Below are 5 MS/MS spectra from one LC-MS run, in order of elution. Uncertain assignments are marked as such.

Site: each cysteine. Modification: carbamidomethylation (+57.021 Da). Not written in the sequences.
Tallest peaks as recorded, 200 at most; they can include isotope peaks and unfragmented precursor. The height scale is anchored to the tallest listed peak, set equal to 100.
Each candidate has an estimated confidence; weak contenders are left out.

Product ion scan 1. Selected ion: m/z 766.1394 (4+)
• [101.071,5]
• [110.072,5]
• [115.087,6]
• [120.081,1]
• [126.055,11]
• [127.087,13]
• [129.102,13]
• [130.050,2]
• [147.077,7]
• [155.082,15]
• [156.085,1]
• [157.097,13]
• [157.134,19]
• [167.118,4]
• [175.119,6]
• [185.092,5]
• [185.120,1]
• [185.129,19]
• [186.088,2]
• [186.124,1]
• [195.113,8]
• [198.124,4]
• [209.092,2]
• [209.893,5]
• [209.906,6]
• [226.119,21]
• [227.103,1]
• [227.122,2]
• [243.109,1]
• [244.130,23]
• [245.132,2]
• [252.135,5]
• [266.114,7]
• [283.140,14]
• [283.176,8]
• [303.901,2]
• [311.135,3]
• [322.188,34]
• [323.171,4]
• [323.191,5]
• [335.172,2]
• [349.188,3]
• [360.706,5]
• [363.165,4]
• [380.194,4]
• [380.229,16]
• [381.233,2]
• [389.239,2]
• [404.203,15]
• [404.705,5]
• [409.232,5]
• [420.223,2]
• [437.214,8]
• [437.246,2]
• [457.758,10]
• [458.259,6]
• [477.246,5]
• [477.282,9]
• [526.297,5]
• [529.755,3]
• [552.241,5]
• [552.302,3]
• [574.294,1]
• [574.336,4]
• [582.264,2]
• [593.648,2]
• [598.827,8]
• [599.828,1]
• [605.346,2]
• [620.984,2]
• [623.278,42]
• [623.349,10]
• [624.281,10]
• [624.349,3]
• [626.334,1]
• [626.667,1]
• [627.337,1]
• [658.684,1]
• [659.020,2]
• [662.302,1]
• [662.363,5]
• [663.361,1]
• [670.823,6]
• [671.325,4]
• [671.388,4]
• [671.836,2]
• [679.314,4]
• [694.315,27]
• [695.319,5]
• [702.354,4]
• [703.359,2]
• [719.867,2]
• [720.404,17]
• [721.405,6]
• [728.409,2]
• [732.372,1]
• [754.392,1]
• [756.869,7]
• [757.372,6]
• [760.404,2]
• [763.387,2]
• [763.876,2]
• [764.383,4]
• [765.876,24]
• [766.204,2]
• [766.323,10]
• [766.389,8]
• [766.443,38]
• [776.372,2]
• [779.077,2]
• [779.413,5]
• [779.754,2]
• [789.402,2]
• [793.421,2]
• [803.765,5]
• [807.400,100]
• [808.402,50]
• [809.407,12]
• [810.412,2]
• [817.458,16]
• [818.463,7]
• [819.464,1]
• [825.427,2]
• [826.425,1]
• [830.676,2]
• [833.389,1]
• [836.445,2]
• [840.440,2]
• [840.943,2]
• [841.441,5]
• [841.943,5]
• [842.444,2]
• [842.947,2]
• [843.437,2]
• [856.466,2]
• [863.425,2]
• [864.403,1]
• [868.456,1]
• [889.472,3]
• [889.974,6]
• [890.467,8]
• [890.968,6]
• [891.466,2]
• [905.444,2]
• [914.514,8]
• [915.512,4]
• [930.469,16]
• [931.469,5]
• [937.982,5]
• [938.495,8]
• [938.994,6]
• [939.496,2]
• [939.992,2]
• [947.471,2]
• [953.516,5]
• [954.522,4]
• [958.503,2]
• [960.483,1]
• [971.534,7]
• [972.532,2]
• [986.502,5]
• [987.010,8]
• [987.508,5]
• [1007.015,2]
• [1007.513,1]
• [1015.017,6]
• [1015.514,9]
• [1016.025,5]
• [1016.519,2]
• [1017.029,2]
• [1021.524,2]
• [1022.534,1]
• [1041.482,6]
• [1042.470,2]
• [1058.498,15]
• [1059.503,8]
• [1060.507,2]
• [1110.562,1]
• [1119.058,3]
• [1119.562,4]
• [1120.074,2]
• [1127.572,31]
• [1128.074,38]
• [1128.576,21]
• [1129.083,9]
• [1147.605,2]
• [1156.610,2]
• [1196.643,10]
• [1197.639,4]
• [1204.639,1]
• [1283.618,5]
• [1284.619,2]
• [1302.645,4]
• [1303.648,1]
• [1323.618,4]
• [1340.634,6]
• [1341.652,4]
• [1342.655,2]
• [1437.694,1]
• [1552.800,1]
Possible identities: {"SPRSPPGKPQGPPPQGGNQPQGPPPPPGKPQ via the M+1 peak": "moderate, 75%", "SPRSPPGKPQ[Deamidated]GPPPQGGNQPQGPPPPPGKPQ": "very low, 10%", "none of these": "very low, 15%"}
Assignments under the best match: 101.071 = imm(Q) | 130.050 = y1-NH3+ | 147.077 = y1+ | 157.097 = a2+ | 185.092 = b2+ | 226.119 = y2-H2O+ | 227.103 = y2-NH3+ | 227.122 = y2-H2O+ 13C | 243.109 = int(QGG) | 244.130 = y2+ | 245.132 = y2+ 13C | 252.135 = int(PPG) | 283.140 = int(PQG) | 283.176 = int(PGK) | 323.171 = int(PPQ) | 349.188 = int(GPPP) | 360.706 = y7++ | 380.194 = int(PQGP) | 380.229 = int(PPGK) | 381.233 = int(PPGK) 13C | 409.232 = y8++ | 420.223 = int(PPPQ) | 437.214 = int(PPQGG) | 457.758 = y9++ | 458.259 = y9++ 13C | 477.246 = int(PQGPP) | 477.282 = int(PPGKP) | 526.297 = y5+ | 574.336 = int(PPPPGK) | 582.264 = int(PQGGNQ) | 598.827 = y12++ | 623.349 = y6+ | 624.349 = y6+ 13C | 720.404 = y7+ | 721.405 = y7+ 13C | 817.458 = y8+ | 818.463 = y8+ 13C | 819.464 = y8+ 13C2 | 914.514 = y9+ | 915.512 = y9+ 13C | 937.982 = y19++ | 971.534 = y10+ | 972.532 = y10+ 13C | 986.502 = y20++ | 987.010 = y20++ 13C | 987.508 = y20++ 13C2 | 1015.017 = y21++ | 1015.514 = y21++ 13C | 1016.025 = y21++ 13C2 | 1016.519 = y21++ 13C3 | 1119.058 = y23-NH3++ | 1119.562 = y23-NH3++ 13C | 1127.572 = y23++ | 1128.074 = y23++ 13C | 1128.576 = y23++ 13C2 | 1129.083 = y23++ 13C3 | 1196.643 = y12+ | 1197.639 = y12+ 13C | 1552.800 = y16+

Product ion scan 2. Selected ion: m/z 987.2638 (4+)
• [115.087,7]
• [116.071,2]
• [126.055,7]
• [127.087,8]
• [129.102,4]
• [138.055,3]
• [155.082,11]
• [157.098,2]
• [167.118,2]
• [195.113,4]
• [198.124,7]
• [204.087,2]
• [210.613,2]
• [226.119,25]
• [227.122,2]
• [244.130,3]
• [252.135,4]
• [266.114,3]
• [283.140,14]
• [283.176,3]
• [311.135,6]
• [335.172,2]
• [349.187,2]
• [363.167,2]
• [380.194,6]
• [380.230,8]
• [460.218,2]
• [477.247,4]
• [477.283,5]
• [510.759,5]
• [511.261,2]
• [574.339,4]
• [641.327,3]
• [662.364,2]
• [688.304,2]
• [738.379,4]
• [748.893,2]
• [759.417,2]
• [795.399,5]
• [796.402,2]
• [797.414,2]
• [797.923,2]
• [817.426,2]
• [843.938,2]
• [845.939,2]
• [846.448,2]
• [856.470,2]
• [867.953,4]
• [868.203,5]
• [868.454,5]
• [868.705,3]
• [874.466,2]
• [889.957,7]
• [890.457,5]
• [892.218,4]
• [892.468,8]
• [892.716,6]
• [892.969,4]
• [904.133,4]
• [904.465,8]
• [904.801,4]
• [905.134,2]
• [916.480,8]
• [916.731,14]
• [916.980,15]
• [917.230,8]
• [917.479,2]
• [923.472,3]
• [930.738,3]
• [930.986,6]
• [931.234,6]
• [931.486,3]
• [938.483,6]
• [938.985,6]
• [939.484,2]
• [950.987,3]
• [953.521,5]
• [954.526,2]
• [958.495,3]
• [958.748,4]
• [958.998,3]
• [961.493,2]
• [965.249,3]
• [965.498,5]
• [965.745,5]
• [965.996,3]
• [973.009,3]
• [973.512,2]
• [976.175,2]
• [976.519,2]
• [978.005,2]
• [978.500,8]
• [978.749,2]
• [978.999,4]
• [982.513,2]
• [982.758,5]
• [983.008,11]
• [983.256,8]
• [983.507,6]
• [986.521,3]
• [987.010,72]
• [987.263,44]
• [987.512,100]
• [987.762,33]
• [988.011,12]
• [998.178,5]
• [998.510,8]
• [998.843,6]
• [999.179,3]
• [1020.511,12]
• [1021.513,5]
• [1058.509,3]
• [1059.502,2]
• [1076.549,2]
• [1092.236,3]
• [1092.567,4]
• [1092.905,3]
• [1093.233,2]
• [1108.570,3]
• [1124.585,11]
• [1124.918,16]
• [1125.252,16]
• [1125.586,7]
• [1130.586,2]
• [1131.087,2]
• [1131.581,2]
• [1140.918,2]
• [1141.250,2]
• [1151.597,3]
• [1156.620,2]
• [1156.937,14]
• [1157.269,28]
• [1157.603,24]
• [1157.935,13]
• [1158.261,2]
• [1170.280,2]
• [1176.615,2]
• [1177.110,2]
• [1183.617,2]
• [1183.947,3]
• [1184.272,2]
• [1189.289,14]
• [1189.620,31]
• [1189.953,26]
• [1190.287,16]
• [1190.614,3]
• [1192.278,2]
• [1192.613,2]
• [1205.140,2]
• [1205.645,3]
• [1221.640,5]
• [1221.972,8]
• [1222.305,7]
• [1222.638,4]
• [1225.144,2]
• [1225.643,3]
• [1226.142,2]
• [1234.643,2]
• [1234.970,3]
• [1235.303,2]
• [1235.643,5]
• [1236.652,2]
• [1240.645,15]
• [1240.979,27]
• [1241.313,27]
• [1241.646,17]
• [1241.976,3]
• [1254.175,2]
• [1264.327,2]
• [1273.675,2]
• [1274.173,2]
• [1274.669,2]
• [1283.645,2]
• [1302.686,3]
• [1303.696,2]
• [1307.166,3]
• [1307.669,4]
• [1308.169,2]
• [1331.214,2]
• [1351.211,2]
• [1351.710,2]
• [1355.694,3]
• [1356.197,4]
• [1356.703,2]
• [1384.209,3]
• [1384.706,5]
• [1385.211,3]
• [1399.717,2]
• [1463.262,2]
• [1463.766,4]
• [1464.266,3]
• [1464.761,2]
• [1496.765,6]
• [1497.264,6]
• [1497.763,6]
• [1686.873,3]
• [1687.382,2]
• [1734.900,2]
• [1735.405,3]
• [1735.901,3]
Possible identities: {"PQGPPPPPGKPQGPPQQGGNRPQGPPPPGKPQGPPPQGDK via the M+1 peak": "high, 85%", "none of these": "very low, 15%"}
Modifications: none
Formula: C175H270N54O51
From protein: Basic salivary proline-rich protein 1 (PRB1, P04280)
Assignments: 127.087 = int(GP-CO) | 129.102 = y1-H2O+ | 155.082 = int(GP) | 167.118 = int(PP-CO) | 195.113 = int(PP) | 198.124 = a2+ | 226.119 = b2+ | 227.122 = b2+ 13C | 244.130 = y2-H2O+ | 252.135 = int(GPP) | 266.114 = b3-NH3+ | 283.140 = b3+ | 283.176 = int(PGK) | 349.187 = int(GPPP) | 363.167 = b4-NH3+ | 380.194 = b4+ | 380.230 = int(PPGK) | 460.218 = b5-NH3+ | 477.247 = b5+ | 477.283 = int(PPPGK) | 510.759 = y10++ | 511.261 = y10++ 13C | 574.339 = int(PPPPGK) | 641.327 = y6+ | 738.379 = y7+ | 748.893 = y15++ | 795.399 = y8+ | 796.402 = y8+ 13C | 817.426 = y17-NH3++ | 889.957 = y18++ | 890.457 = y18++ 13C | 904.133 = y27+++ | 904.465 = y27+++ 13C | 904.801 = y27+++ 13C2 | 905.134 = y27+++ 13C3 | 916.480 = y37++++ | 916.731 = y37++++ 13C | 916.980 = y37++++ 13C2 | 917.230 = y37++++ 13C3 | 930.738 = y38++++ | 930.986 = y38++++ 13C | 931.234 = y38++++ 13C2 | 931.486 = y38++++ 13C3 | 938.483 = y19++ | 938.985 = y19++ 13C | 939.484 = y19++ 13C2 | 953.521 = b10+ | 954.526 = b10+ 13C | 982.513 = prec-H2O++++ | 982.758 = prec-NH3++++ | 983.008 = prec-NH3++++ 13C | 983.256 = prec-NH3++++ 13C2 | 983.507 = prec-NH3++++ 13C3 | 987.010 = prec++++ | 987.263 = prec++++ 13C | 987.512 = prec++++ 13C2 | 987.762 = prec++++ 13C3 | 998.178 = y30+++ | 998.510 = y30+++ 13C | 998.843 = y30+++ 13C2 | 999.179 = y30+++ 13C3 | 1020.511 = y10+ | 1021.513 = y10+ 13C | 1092.236 = y33+++ | 1092.567 = y33+++ 13C | 1092.905 = y33+++ 13C2 | 1093.233 = y33+++ 13C3 | 1124.585 = y34+++ | 1124.918 = y34+++ 13C | 1125.252 = y34+++ 13C2 | 1125.586 = y34+++ 13C3 | 1130.586 = y23++ | 1131.087 = y23++ 13C | 1131.581 = y23++ 13C2 | 1156.937 = y35+++ | 1157.269 = y35+++ 13C | 1157.603 = y35+++ 13C2 | 1157.935 = y35+++ 13C3 | 1189.289 = y36+++ | 1189.620 = y36+++ 13C | 1189.953 = y36+++ 13C2 | 1190.287 = y36+++ 13C3 | 1221.640 = y37+++ | 1221.972 = y37+++ 13C | 1222.305 = y37+++ 13C2 | 1222.638 = y37+++ 13C3 | 1240.645 = y38+++ | 1240.979 = y38+++ 13C | 1241.313 = y38+++ 13C2 | 1241.646 = y38+++ 13C3 | 1302.686 = y13+ | 1303.696 = y13+ 13C | 1307.166 = y26++ | 1307.669 = y26++ 13C | 1308.169 = y26++ 13C2 | 1355.694 = y27++ | 1356.197 = y27++ 13C | 1356.703 = y27++ 13C2 | 1384.209 = y28++ | 1384.706 = y28++ 13C | 1385.211 = y28++ 13C2 | 1463.262 = b30++ | 1463.766 = b30++ 13C | 1464.266 = b30++ 13C2 | 1464.761 = b30++ 13C3 | 1734.900 = y35++ | 1735.405 = y35++ 13C | 1735.901 = y35++ 13C2

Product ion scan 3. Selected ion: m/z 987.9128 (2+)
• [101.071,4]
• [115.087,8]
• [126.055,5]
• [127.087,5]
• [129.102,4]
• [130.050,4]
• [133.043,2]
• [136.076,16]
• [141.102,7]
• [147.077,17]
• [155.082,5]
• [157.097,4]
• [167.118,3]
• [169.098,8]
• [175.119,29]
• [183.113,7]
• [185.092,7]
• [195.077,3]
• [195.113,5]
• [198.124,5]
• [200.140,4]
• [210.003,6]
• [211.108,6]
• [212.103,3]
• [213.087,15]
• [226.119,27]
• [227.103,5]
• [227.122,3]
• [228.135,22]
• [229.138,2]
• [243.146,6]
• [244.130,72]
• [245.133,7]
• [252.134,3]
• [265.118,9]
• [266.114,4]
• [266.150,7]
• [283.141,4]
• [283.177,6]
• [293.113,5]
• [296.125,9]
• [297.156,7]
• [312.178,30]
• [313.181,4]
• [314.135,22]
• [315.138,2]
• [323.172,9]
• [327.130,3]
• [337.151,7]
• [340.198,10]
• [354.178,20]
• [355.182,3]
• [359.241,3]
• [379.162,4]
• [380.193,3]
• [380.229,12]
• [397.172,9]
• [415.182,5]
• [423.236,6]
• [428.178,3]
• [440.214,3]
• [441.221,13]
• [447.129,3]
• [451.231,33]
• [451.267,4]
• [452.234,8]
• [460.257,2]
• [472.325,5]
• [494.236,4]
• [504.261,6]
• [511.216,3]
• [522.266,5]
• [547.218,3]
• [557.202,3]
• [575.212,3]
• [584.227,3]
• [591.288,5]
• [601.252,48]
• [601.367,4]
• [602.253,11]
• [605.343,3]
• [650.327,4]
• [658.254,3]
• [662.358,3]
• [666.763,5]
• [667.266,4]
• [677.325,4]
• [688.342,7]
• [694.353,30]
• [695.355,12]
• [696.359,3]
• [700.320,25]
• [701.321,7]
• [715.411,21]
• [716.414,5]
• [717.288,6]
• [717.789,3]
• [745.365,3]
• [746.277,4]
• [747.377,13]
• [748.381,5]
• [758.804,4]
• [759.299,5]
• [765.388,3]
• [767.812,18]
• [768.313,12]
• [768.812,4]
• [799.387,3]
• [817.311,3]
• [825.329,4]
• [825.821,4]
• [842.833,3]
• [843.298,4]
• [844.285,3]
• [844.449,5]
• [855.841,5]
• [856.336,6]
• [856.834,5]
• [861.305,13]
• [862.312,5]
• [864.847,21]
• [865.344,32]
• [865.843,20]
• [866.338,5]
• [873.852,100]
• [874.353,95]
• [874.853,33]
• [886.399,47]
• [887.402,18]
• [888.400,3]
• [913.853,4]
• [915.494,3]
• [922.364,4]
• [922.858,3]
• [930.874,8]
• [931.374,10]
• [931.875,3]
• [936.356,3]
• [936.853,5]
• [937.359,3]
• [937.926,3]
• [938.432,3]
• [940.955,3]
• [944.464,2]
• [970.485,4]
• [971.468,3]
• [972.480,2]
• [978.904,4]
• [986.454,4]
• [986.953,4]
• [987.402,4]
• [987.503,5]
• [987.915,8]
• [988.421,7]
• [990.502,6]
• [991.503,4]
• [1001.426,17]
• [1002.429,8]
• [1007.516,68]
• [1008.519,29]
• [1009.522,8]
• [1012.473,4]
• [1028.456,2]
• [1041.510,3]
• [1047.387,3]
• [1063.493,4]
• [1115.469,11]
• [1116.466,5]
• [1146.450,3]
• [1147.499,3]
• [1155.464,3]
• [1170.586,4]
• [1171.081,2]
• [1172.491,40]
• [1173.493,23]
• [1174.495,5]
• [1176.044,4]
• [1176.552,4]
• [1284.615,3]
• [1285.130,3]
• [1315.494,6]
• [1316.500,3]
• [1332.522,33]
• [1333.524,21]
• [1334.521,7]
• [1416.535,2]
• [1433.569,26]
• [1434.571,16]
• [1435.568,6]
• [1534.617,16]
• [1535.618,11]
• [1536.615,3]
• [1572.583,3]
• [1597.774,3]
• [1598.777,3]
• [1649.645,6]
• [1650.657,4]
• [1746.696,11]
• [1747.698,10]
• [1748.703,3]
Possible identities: {"INPDTTCGNDWVCEHR via the M+1 peak": "high, 90%"}
Modifications: only the fixed ones
Formula: C80H120N26O29S2
Assignments: 133.043 = imm(C(cam)) | 175.119 = y1+ | 185.092 = int(PD-CO) | 200.140 = a2+ | 211.108 = b2-NH3+ | 212.103 = int(NP) | 213.087 = int(PD) | 228.135 = b2+ | 229.138 = b2+ 13C | 296.125 = int(PDT-H2O) | 312.178 = y2+ | 313.181 = y2+ 13C | 314.135 = int(PDT) | 315.138 = int(PDT) 13C | 327.130 = int(NPD) | 415.182 = int(PDTT) | 428.178 = int(NPDT) | 440.214 = b4+ | 441.221 = y3+ | 447.129 = int(CGND) | 575.212 = int(PDTTC) | 584.227 = y4-NH3+ | 601.252 = y4+ | 602.253 = y4+ 13C | 658.254 = y10-NH3++ | 666.763 = y10++ | 667.266 = y10++ 13C | 700.320 = y5+ | 701.321 = y5+ 13C | 717.288 = y11++ | 717.789 = y11++ 13C | 758.804 = y12-H2O++ | 759.299 = y12-NH3++ | 767.812 = y12++ | 768.313 = y12++ 13C | 768.812 = y12++ 13C2 | 825.329 = y13++ | 864.847 = y14-H2O++ | 865.344 = y14-NH3++ | 865.843 = y14-NH3++ 13C | 866.338 = y14-NH3++ 13C2 | 873.852 = y14++ | 874.353 = y14++ 13C | 874.853 = y14++ 13C2 | 886.399 = y6+ | 887.402 = y6+ 13C | 888.400 = y6+ 13C2 | 922.364 = y15-NH3++ | 922.858 = y15-NH3++ 13C | 930.874 = y15++ | 931.374 = y15++ 13C | 931.875 = y15++ 13C2 | 978.904 = prec-NH3++ | 1001.426 = y7+ | 1002.429 = y7+ 13C | 1115.469 = y8+ | 1116.466 = y8+ 13C | 1155.464 = y9-NH3+ | 1172.491 = y9+ | 1173.493 = y9+ 13C | 1174.495 = y9+ 13C2 | 1315.494 = y10-NH3+ | 1316.500 = y10-NH3+ 13C | 1332.522 = y10+ | 1333.524 = y10+ 13C | 1334.521 = y10+ 13C2 | 1416.535 = y11-NH3+ | 1433.569 = y11+ | 1434.571 = y11+ 13C | 1435.568 = y11+ 13C2 | 1534.617 = y12+ | 1535.618 = y12+ 13C | 1536.615 = y12+ 13C2 | 1649.645 = y13+ | 1650.657 = y13+ 13C | 1746.696 = y14+ | 1747.698 = y14+ 13C | 1748.703 = y14+ 13C2

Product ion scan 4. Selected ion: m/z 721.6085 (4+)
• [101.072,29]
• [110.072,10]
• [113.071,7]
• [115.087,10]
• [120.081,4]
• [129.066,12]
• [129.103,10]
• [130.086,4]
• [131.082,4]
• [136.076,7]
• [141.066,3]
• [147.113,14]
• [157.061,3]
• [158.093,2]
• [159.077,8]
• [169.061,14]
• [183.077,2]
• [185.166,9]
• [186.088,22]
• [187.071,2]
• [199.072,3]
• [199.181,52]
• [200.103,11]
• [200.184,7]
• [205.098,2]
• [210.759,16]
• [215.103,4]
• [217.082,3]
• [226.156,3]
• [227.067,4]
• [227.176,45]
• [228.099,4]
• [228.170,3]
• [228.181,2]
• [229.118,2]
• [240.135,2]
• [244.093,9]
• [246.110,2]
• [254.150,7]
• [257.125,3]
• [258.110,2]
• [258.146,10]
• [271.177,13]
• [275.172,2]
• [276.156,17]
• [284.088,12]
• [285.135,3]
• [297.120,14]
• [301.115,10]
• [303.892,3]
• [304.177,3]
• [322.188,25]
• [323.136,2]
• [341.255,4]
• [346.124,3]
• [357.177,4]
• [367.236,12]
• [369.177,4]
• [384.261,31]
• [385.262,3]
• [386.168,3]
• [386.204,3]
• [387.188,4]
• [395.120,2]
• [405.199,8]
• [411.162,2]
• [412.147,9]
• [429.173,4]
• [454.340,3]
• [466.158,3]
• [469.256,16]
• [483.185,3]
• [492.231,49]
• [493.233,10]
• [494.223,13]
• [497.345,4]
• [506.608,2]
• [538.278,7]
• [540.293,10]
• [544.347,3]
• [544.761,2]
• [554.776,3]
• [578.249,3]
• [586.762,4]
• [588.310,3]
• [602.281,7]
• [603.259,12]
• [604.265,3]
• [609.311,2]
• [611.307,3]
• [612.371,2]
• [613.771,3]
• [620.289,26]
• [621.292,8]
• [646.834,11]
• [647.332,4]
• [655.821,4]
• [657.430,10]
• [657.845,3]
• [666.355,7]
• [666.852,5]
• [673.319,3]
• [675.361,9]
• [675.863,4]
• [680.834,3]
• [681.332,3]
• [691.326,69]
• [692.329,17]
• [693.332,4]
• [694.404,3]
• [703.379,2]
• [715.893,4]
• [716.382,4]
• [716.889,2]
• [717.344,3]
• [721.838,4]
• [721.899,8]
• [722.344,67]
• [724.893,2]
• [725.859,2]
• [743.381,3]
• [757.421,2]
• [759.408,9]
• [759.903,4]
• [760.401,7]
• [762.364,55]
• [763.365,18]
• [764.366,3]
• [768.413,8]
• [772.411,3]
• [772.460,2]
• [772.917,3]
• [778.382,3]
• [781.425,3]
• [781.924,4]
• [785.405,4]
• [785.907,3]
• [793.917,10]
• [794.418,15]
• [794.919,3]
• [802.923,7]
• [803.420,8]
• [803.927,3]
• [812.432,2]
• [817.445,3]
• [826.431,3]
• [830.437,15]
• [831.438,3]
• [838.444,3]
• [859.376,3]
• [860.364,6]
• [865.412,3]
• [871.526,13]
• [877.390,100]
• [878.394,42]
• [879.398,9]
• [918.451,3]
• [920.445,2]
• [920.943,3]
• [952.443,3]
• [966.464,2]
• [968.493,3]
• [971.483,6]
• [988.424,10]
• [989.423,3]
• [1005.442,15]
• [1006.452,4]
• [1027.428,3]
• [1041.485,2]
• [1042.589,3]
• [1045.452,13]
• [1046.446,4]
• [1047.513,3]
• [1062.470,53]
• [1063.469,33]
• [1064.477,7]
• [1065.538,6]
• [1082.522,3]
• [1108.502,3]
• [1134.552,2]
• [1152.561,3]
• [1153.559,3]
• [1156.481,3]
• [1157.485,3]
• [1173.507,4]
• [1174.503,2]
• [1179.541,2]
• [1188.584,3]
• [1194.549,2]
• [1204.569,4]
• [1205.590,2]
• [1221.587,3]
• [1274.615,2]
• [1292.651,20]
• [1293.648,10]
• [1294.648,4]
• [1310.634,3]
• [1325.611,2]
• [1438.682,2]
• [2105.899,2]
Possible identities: {"ILR[Deamidated]LDQGNLHTSVSSAQGQDAAQSEEK": "very high, 98%"}
Modifications: citrullination on R3
Formula: C118H195N37O47
Error: +1.5 ppm
From protein: Cornulin (CRNN, Q9UBG3)
Assignments: 101.072 = imm(Q) | 110.072 = imm(H) | 129.103 = y1-H2O+ | 130.086 = y1-NH3+ | 131.082 = int(SA-CO) | 141.066 = int(SA-H2O) | 147.113 = y1+ | 158.093 = int(QG-CO) | 159.077 = int(SA) | 186.088 = int(QG) | 187.071 = int(DA) | 199.072 = int(SE-H2O) | 199.181 = a2+ | 200.103 = int(AQ) | 200.184 = a2+ 13C | 217.082 = int(SE) | 227.176 = b2+ | 228.099 = int(SSA-H2O) | 228.181 = b2+ 13C | 229.118 = int(LD) | 244.093 = int(DQ) | 246.110 = int(SSA) | 257.125 = int(AQG) | 258.110 = int(DAA) | 258.146 = y2-H2O+ | 271.177 = int(LR[Deamidated]) | 276.156 = y2+ | 301.115 = int(DQG) | 346.124 = int(SEE) | 357.177 = int(LDQ) | 367.236 = b3-NH3+ | 384.261 = b3+ | 385.262 = b3+ 13C | 386.168 = int(QDAA) | 386.204 = int(R[Deamidated]LD) | 387.188 = y3-H2O+ | 405.199 = y3+ | 429.173 = int(QGQD) | 492.231 = y4+ | 493.233 = y4+ 13C | 494.223 = y9-H2O++ | 497.345 = b4+ | 586.762 = y11-H2O++ | 602.281 = y5-H2O+ | 603.259 = y5-NH3+ | 604.265 = y5-NH3+ 13C | 612.371 = b5+ | 620.289 = y5+ | 621.292 = y5+ 13C | 666.355 = b12-H2O++ | 666.852 = b12-H2O++ 13C | 673.319 = y6-H2O+ | 675.361 = b12++ | 675.863 = b12++ 13C | 691.326 = y6+ | 692.329 = y6+ 13C | 693.332 = y26++++ | 715.893 = b13-H2O++ | 716.382 = b13-NH3++ | 716.889 = b13-NH3++ 13C | 717.344 = prec-NH3++++ | 724.893 = b13++ | 759.408 = b14-H2O++ | 759.903 = b14-H2O++ 13C | 762.364 = y7+ | 763.365 = y7+ 13C | 764.366 = y7+ 13C2 | 768.413 = b14++ | 802.923 = b15-H2O++ | 803.420 = b15-H2O++ 13C | 803.927 = b15-H2O++ 13C2 | 838.444 = b16-H2O++ | 859.376 = y8-H2O+ | 860.364 = y8-NH3+ | 877.390 = y8+ | 878.394 = y8+ 13C | 879.398 = y8+ 13C2 | 988.424 = y9-NH3+ | 989.423 = y9-NH3+ 13C | 1005.442 = y9+ | 1006.452 = y9+ 13C | 1045.452 = y10-NH3+ | 1046.446 = y10-NH3+ 13C | 1062.470 = y10+ | 1063.469 = y10+ 13C | 1064.477 = y10+ 13C2 | 1173.507 = y11-NH3+ | 1174.503 = y11-NH3+ 13C

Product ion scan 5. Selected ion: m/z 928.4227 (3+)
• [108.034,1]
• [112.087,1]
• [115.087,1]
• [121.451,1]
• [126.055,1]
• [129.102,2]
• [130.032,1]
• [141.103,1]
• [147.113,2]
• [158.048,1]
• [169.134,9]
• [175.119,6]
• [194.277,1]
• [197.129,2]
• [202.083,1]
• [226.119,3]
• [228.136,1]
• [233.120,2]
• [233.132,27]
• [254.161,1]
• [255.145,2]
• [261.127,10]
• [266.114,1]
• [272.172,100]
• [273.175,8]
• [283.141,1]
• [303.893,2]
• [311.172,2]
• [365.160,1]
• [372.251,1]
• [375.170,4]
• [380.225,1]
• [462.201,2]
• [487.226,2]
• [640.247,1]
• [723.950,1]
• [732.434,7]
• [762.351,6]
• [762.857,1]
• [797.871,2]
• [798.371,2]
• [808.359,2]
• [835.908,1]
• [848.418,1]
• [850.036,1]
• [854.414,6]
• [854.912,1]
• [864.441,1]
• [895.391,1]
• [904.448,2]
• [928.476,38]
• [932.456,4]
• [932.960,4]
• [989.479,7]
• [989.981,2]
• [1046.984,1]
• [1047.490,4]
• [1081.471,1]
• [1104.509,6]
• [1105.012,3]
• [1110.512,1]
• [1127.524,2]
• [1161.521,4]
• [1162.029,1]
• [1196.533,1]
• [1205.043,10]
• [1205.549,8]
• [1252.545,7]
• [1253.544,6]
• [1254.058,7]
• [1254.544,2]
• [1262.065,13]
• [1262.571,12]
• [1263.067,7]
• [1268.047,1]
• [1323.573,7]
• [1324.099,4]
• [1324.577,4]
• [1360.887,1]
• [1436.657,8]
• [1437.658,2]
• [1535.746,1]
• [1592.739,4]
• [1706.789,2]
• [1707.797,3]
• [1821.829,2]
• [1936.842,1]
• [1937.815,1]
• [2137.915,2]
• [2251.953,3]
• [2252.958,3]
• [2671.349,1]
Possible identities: {"M[Oxidation]INSNDDNGVLAGNWSGTYTGGRDPR": "high, 90%"}
Modifications: oxidation on M1
Formula: C114H175N37O43S
Error: +3.5 ppm
From protein: Protein-glutamine gamma-glutamyltransferase E (TGM3, Q08188)
Assignments: 112.087 = imm(R-NH3) | 175.119 = y1+ | 197.129 = b2-CH4SO+ | 202.083 = int(NS) | 228.136 = int(IN) | 233.132 = a2+ | 254.161 = y2-H2O+ | 255.145 = y2-NH3+ | 261.127 = b2+ | 272.172 = y2+ | 273.175 = y2+ 13C | 311.172 = b3-CH4SO+ | 375.170 = b3+ | 462.201 = b4+ | 762.351 = y14++ | 762.857 = y14++ 13C | 797.871 = y15++ | 798.371 = y15++ 13C | 854.414 = y16++ | 854.912 = y16++ 13C | 932.456 = y18++ | 932.960 = y18++ 13C | 989.479 = y19++ | 989.981 = y19++ 13C | 1046.984 = y20++ | 1104.509 = y21++ | 1105.012 = y21++ 13C | 1161.521 = y22++ | 1162.029 = y22++ 13C | 1196.533 = y23-NH3++ | 1205.043 = y23++ | 1205.549 = y23++ 13C | 1262.065 = y24++ | 1262.571 = y24++ 13C | 1263.067 = y24++ 13C2

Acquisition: Species: Homo sapiens. Recorded for this sample: material: stimulated saliva; extract: LysC and trypsin digest; method: nano-LC C18 reversed phase, Q Exactive HF, top12 DDA HCD. For these spectra the fragmentation method was HCD.